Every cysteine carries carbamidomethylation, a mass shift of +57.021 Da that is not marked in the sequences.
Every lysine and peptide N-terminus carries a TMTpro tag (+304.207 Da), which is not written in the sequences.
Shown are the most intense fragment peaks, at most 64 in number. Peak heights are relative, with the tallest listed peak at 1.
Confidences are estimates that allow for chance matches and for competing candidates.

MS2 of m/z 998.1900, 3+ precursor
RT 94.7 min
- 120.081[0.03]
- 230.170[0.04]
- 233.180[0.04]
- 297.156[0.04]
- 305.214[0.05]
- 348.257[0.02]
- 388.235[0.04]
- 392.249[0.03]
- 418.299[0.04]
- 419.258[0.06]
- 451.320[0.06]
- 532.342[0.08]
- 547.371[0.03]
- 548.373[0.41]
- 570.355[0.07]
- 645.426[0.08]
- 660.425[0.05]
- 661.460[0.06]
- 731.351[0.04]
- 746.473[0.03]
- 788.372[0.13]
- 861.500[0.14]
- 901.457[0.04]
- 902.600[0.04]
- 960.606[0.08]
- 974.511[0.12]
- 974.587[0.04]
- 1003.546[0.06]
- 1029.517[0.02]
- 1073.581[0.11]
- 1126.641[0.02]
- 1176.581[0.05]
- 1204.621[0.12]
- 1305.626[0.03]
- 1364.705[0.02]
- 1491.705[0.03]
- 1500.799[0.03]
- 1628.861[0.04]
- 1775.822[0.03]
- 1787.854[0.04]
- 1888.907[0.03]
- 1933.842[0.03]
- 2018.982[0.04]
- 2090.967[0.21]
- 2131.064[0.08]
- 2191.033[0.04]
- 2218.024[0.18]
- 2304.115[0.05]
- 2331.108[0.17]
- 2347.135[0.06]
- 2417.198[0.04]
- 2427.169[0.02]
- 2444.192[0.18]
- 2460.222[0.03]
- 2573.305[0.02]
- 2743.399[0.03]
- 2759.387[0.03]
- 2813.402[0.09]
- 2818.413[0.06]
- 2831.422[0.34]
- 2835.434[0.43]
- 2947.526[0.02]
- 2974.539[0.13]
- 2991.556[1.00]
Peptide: NLITDICTEQCTLSDQLLPK plus a sodium ion in place of a proton (+21.982 Da), site not determined
Confidence: 90%
Neutral mass: 2991.548 Da
Peaks accounted for:
- 120.081[0.03] n/a
- 230.170[0.04] n/a
- 233.180[0.04] n/a
- 297.156[0.04] n/a
- 305.214[0.05] tag ion
- 348.257[0.02] n/a
- 388.235[0.04] n/a
- 392.249[0.03] n/a
- 418.299[0.04] n/a
- 419.258[0.06] b1
- 451.320[0.06] y1
- 532.342[0.08] b2
- 547.371[0.03] n/a
- 548.373[0.41] y2
- 570.355[0.07] n/a
- 645.426[0.08] b3
- 660.425[0.05] n/a
- 661.460[0.06] y3
- 731.351[0.04] n/a
- 746.473[0.03] b4
- 788.372[0.13] n/a
- 861.500[0.14] b5
- 901.457[0.04] n/a
- 902.600[0.04] y5
- 960.606[0.08] n/a
- 974.511[0.12] n/a
- 974.587[0.04] b6
- 1003.546[0.06] n/a
- 1029.517[0.02] n/a
- 1073.581[0.11] n/a
- 1126.641[0.02] y7
- 1176.581[0.05] n/a
- 1204.621[0.12] n/a
- 1305.626[0.03] n/a
- 1364.705[0.02] b9
- 1491.705[0.03] n/a
- 1500.799[0.03] y10
- 1628.861[0.04] y11
- 1775.822[0.03] n/a
- 1787.854[0.04] n/a
- 1888.907[0.03] n/a
- 1933.842[0.03] n/a
- 2018.982[0.04] y14
- 2090.967[0.21] b15
- 2131.064[0.08] n/a
- 2191.033[0.04] n/a
- 2218.024[0.18] n/a
- 2304.115[0.05] n/a
- 2331.108[0.17] y17-NH3
- 2347.135[0.06] n/a
- 2417.198[0.04] n/a
- 2427.169[0.02] b18-H2O
- 2444.192[0.18] y18-NH3
- 2460.222[0.03] n/a
- 2573.305[0.02] n/a
- 2743.399[0.03] n/a
- 2759.387[0.03] n/a
- 2813.402[0.09] n/a
- 2818.413[0.06] n/a
- 2831.422[0.34] n/a
- 2835.434[0.43] n/a
- 2947.526[0.02] n/a
- 2974.539[0.13] n/a
- 2991.556[1.00] n/a

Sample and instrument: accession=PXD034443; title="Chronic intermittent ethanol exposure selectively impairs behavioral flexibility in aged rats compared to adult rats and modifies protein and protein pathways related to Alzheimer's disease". Sample: Rattus norvegicus. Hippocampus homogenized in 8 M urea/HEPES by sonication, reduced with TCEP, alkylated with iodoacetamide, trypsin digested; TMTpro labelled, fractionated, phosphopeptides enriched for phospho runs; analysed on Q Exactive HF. Conditions of this sample: material: hippocampus; time: aged (70 weeks old at start); tmt mix: ethanol gavage and water gavage rats; fraction: 3. Protease used: trypsin. The experiment used Q Exactive HF as its mass spectrometer.